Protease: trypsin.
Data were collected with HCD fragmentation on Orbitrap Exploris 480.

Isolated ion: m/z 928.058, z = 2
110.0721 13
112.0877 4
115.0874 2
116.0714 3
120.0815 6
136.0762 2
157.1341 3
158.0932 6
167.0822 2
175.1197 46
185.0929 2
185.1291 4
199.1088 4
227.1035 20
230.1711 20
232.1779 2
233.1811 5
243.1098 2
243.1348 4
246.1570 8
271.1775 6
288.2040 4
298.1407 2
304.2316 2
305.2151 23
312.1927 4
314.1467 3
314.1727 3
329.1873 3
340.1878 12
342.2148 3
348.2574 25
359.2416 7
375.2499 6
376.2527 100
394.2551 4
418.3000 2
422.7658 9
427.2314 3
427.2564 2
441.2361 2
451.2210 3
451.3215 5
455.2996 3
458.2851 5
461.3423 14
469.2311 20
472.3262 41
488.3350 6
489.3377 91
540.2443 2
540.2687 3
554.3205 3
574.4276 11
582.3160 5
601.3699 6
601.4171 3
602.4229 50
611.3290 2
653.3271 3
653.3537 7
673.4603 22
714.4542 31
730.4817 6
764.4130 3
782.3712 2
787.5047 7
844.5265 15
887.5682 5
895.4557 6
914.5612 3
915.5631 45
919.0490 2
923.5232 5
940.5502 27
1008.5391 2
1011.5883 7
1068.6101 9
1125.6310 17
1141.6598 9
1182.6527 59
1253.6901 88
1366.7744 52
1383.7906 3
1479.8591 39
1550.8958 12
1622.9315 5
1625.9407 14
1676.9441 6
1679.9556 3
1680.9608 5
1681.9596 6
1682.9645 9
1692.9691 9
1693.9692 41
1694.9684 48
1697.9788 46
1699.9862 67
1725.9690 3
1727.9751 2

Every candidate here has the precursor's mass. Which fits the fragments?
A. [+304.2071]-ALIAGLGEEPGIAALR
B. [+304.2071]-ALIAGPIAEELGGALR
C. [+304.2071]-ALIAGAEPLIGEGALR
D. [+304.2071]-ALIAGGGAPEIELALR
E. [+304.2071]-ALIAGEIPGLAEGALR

[+304.2071]-ALIAGGGAPEIELALR, candidate D. Match counts for b and y ions: 14 for A, 14 for B, 14 for C, 24 for D and 14 for E.

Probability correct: 0.99
Peak assignments:
376.2527,b1
489.3377,b2
1253.6901,y13
1182.6527,y12
1366.7744,y14
602.4229,b3
175.1197,y1
915.5631,b8
472.3262,y4
1479.8591,y15
714.4542,y6
940.5502,y8
348.2574,a1
305.2151,whole tag
673.4603,b4
469.2311,int PEIE
227.1035,int PE
1125.6310,y11
844.5265,b7
461.3423,a2
340.1878,int PEI
574.4276,a3
1141.6598,b10
1068.6101,y10
653.3537,int PEIELA
359.2416,y3
1011.5883,y9
787.5047,b6
601.3699,y5
271.1775,y2-NH3
158.0932,y1-NH3
730.4817,b5
582.3160,int PEIEL
923.5232,y8-NH3
887.5682,a8
243.1348,int EI
288.2040,y2
199.1088,int PE-CO
112.0877,imm(R-NH3)
185.1291,int IA
342.2148,y3-NH3
1383.7906,b12
455.2996,y4-NH3
157.1341,int IA-CO
314.1727,int ELA
243.1098,int AGGG
919.0490,parent-H2O++
427.2564,int IELA
298.1407,int APE